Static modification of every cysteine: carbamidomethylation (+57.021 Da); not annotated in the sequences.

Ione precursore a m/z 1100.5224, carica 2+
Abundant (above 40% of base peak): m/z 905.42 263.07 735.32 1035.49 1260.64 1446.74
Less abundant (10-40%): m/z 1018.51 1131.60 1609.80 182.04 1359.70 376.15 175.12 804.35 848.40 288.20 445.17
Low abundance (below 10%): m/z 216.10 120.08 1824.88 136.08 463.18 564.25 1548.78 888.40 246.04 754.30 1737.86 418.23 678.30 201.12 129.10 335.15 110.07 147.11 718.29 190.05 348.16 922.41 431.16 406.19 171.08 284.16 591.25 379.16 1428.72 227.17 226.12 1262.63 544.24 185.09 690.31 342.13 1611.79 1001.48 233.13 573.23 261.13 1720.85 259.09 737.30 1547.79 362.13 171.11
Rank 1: DM[+15.9949]ISQYSVELIGLGNGTACR (prob. 0.99)
Modifications: oxidation on M2
Precursor error: +0.1 ppm
Explained intensity: 75%
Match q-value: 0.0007
Observed mass: 2199.030 Da
Order not shown by the fragments: D1-M2, G16-T17
Fragment ions: immonium Y at 136.08, IG internal at 171.11, y1 at 175.12, IS internal at 201.12, SQ internal at 216.10, LI internal at 227.17, M[+15.9949]I-CO internal at 233.13, M[+15.9949]I internal at 261.13, b2 at 263.07, y2 at 335.15, a3 at 348.16, b3 at 376.15, SQY internal at 379.16, y3 at 406.19, b4-H2O at 445.17, b4 at 463.18, y5 at 564.25, b5-H2O at 573.23, b5 at 591.25, y6 at 678.30, b6-CH4SO at 690.31, y7-NH3 at 718.29, y7 at 735.32, b6 at 754.30, y8 at 848.40, y9-NH3 at 888.40, y9 at 905.42, y10-NH3 at 1001.48, y10 at 1018.51, y11 at 1131.60, y12 at 1260.64, y13 at 1359.70, y14-H2O at 1428.72, y14 at 1446.74, y15 at 1609.80, y16 at 1737.86, y17 at 1824.88

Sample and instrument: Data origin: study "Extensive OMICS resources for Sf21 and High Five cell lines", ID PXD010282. The study covers Spodoptera frugiperda and Trichoplusia ni. The sample: strain: Sf21; material: cells; extract: tryptic peptides, high pH reversed-phase prefractionated; method: MaxQuant Andromeda peak list, HCD FTMS. Protease for the digest: trypsin. Where isotope peaks gave a fragment's charge, it was converted to its singly charged m/z.